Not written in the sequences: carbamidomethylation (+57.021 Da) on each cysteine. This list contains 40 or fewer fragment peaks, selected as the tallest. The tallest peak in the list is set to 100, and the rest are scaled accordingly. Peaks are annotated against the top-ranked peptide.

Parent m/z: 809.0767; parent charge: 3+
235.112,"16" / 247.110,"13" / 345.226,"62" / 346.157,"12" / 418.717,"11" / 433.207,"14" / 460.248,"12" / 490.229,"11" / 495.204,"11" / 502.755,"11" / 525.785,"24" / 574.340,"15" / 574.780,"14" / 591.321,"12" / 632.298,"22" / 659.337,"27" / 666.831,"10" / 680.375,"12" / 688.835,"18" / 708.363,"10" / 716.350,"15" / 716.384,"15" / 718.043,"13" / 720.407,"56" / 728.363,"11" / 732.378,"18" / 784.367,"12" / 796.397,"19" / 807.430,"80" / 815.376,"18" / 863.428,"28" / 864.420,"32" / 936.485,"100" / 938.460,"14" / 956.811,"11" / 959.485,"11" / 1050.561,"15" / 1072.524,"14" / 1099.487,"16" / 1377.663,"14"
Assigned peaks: 345.226 (y3+ +LGR) | 460.248 (y4+ +D) | 720.407 (y6+ +FL) | 807.430 (y7+ +S) | 936.485 (y8+ +E) | 659.337 (b6+) | 716.350 (b7+ +G) | 863.428 (b8+ +F) | 574.780 (b11++ +IDG) | 632.298 (b12++ +D) | 688.835 (b13++ +L) | 959.485 (b9-NH3+) | 433.207 (int GFID)
Plausible peptides:
- KTEQATGFIDGDLIESFLDLGR: 99%
Mass error: -3.7 ppm
Intensity explained: 54%
Cleavages seen: 11 of 21
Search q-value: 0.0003
Precursor neutral mass: 2424.208 Da
Residues the ladder does not order: K1-T6, I9-G11, F17-L18, L20-R22

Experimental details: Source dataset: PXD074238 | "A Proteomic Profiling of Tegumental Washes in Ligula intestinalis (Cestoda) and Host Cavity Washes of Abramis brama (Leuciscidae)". Recorded for this sample: extract: PBS wash with protease inhibitors. The protease here was trypsin. Acquisition instrument: timsTOF Pro.